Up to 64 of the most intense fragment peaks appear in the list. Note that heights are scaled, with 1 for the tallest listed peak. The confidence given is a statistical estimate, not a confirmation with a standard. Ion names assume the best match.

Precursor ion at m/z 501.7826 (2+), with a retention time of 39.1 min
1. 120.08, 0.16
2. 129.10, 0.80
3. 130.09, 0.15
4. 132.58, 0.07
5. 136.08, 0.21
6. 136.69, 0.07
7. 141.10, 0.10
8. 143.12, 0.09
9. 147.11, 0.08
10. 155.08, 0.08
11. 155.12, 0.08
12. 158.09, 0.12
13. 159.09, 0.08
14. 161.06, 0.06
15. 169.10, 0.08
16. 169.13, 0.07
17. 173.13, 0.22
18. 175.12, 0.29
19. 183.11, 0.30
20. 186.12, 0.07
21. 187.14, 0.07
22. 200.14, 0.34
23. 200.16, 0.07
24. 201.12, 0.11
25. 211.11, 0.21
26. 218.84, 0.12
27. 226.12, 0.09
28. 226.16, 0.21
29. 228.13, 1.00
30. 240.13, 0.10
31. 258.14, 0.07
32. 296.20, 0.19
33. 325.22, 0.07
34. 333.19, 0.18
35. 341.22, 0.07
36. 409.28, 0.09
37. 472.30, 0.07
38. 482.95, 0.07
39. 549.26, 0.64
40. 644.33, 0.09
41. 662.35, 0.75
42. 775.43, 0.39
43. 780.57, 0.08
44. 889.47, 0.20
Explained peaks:
- 175.12: y1 +R
- 333.19: y3 +SA
- 549.26: y5 +SE
- 662.35: y6 +I
- 775.43: y7 +I
- 889.47: y8 +N
- 228.13: b2 +IN
- 341.22: b3 +I
- 158.09: y1-NH3
- 644.33: y6-H2O
- 211.11: b2-NH3
- 200.14: a2
- 173.13: internal-IS-CO
- 183.11: internal-IS-H2O
- 201.12: internal-IS
Sequences that fit:
1) INIISESAR [99%]
Bonds covered: 6 of 8 | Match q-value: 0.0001 | Neutral mass: 1001.551 Da | Order taken from the database: S5-E6, S7-A8

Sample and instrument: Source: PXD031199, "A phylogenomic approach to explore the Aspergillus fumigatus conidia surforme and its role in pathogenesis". Conditions of this sample: material: conidial surface peptides (trypsin shaving); medium: potato dextrose agar. The protease here was trypsin. Instrument = Q Exactive HF.